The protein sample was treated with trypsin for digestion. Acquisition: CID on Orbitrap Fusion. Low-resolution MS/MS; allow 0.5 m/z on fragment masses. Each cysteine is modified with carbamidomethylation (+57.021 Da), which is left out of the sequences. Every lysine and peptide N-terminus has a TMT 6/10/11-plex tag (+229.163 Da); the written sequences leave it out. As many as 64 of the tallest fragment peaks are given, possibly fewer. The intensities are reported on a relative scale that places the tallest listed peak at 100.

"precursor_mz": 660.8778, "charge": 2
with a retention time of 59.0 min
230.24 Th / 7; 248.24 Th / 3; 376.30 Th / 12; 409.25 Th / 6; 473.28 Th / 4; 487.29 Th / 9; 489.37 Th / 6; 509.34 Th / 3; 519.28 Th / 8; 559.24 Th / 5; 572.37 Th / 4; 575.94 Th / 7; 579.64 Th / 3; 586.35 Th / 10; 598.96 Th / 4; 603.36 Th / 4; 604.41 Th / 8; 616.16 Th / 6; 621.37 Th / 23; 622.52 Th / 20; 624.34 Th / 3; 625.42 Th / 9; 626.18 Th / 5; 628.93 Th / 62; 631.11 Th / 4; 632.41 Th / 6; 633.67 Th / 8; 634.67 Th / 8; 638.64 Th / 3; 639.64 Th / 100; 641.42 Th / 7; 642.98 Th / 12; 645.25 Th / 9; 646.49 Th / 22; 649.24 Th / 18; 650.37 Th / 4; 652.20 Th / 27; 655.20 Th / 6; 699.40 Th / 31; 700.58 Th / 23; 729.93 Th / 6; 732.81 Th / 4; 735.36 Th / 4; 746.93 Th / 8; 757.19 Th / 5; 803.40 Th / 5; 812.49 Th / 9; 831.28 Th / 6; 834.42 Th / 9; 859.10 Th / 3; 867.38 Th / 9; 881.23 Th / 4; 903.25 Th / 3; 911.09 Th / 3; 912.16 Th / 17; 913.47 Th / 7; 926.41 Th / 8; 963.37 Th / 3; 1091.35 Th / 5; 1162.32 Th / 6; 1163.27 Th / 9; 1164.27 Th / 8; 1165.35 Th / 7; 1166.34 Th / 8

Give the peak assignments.
735.36: y6 | 834.42: y7 | 487.29: b3 | 586.35: b4 | 699.40: b5 | 812.49: b6 | 926.41: b7 | 652.20: precursor-H2O++

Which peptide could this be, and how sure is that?
GAEVILNYGR
Confidence: 0.99
Competing matches: none

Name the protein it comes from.
Protein YAE1 homolog (YAE1, Q9NRH1), residues 69 to 78.

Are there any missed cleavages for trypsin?
Zero missed sites.

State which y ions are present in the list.
y6 and y7.

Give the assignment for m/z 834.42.
m/z 834.42 represents y7, namely the last 7 residues (VILNYGR), charge 1+.